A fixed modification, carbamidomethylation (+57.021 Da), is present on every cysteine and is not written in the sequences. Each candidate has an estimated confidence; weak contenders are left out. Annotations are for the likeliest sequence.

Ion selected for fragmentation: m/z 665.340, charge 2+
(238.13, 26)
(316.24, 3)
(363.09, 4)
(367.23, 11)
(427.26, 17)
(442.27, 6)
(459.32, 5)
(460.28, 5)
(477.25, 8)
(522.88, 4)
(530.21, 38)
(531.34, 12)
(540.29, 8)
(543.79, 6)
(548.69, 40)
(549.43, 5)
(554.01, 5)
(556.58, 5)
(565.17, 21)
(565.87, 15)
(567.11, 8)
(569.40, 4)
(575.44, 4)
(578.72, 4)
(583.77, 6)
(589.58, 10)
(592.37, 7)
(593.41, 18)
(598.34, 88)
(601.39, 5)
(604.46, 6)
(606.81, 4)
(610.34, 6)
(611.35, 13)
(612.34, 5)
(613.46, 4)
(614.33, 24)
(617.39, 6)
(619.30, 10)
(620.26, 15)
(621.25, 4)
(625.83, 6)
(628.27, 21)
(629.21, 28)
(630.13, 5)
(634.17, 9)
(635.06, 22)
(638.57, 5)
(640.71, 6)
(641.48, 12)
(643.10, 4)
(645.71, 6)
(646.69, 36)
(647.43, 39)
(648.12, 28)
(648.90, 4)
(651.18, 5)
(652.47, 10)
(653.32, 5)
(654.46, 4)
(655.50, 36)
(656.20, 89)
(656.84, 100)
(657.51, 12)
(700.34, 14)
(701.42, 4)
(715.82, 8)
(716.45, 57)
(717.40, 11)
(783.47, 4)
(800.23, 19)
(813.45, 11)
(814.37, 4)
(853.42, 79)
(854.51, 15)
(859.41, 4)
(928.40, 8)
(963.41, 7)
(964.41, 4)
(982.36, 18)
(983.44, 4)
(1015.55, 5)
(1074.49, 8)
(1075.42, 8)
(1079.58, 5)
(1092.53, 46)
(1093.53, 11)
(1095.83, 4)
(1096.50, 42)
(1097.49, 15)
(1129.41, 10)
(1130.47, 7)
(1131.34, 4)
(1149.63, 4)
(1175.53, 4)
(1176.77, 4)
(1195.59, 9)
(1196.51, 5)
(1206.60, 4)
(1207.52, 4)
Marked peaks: 656.20 (parent-H2O++) | 598.34 (y9++) | 853.42 (y6) | 716.45 (y5) | 1092.53 (b8) | 1096.50 (y8) | 548.69 (y8++) | 530.21 (y4) | 238.13 (y2) | 614.33 (b5) | 982.36 (y7) | 427.26 (y6++) | 854.51 (y6 M+1) | 1097.49 (y8 M+1) | 531.34 (y4 M+1) | 367.23 (y3) | 1093.53 (b8 M+1) | 717.40 (y5 M+1) | 1195.59 (y9) | 1075.42 (b8-NH3) | 477.25 (b4) | 1074.49 (b8-H2O) | 963.41 (b7) | 1196.51 (y9 M+1) | 459.32 (b4-H2O) | 1149.63 (b9) | 983.44 (y7 M+1) | 783.47 (b6-NH3)
Match: K(+6)VNEHWYEGR(+6) 0.99
PTMs: a heavy SILAC label on K1 and a heavy SILAC label on R10
Calculated monoisotopic mass: 1328.6664 Da
Cleavages seen: 9 of 9
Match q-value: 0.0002
Protein: Vinexin (Sorbs3, Q9R1Z8)
Location: 550-559
Organism: Mus musculus
Observed mass: 1328.665 Da
Order not fixed by the main ion series: none

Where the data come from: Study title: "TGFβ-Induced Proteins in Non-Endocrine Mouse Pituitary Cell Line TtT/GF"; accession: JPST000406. Derived from Mus musculus. Sample details: strain: TtT/GF; material: cultured cells; silac mix: vehicle (light) and SB431542 TGFβ receptor I inhibitor (heavy); fraction: fraction 15. The digestion used trypsin. Measured on LTQ Orbitrap. Fragment m/z values are accurate only to about 0.5.